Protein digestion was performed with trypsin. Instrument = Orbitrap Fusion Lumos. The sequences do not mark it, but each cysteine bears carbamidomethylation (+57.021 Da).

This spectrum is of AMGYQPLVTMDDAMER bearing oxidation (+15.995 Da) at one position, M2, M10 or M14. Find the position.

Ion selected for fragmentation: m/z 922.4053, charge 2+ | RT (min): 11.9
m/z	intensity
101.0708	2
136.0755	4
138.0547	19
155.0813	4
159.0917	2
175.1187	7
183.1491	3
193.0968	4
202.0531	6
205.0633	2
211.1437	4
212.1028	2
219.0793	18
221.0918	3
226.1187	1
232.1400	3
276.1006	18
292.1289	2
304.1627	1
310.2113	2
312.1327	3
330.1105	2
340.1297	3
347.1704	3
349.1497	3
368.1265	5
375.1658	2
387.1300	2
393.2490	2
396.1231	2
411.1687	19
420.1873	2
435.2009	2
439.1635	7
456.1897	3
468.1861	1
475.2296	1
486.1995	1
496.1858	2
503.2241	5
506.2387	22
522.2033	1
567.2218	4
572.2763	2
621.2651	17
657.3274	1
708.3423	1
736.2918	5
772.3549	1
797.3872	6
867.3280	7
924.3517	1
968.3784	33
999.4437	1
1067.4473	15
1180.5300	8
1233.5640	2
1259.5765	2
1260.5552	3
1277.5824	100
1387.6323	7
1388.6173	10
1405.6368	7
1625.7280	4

Modified at M2: AM[+15.9949]GYQPLVTMDDAMER. M2, not M10, is consistent with b3 at 276.1006, y8 at 968.3784 and y11 at 1277.5824. Compatible with y4 at 506.2387, y8 at 968.3784 and y11 at 1277.5824: M2. Not compatible: M14.

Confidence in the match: high
Ion assignments: imm(Q) (101.0708), imm(Y) (136.0755), b2-CH4SO (155.0813), y1 (175.1187), int. PL-CO (183.1491), int. GY-CO (193.0968), int. M[+15.9949]G (205.0633), int. PL (211.1437), b3-CH4SO (212.1028), b2 (219.0793), int. GY (221.0918), int. QP (226.1187), b3 (276.1006), int. YQ (292.1289), y2 (304.1627), int. PLV (310.2113), int. GYQ (349.1497), int. M[+15.9949]GY (368.1265), b4-CH4SO (375.1658), a4 (411.1687), y3 (435.2009), b4 (439.1635), int. M[+15.9949]GYQ (496.1858), b5-CH4SO (503.2241), y4 (506.2387), b5 (567.2218), y5 (621.2651), int. PLVTMD (657.3274), y6 (736.2918), y7 (867.3280), y8 (968.3784), y9 (1067.4473), y10 (1180.5300), y11-H2O (1259.5765), y11-NH3 (1260.5552), y11 (1277.5824), y12-H2O (1387.6323), y12-NH3 (1388.6173), y12 (1405.6368), y14 (1625.7280)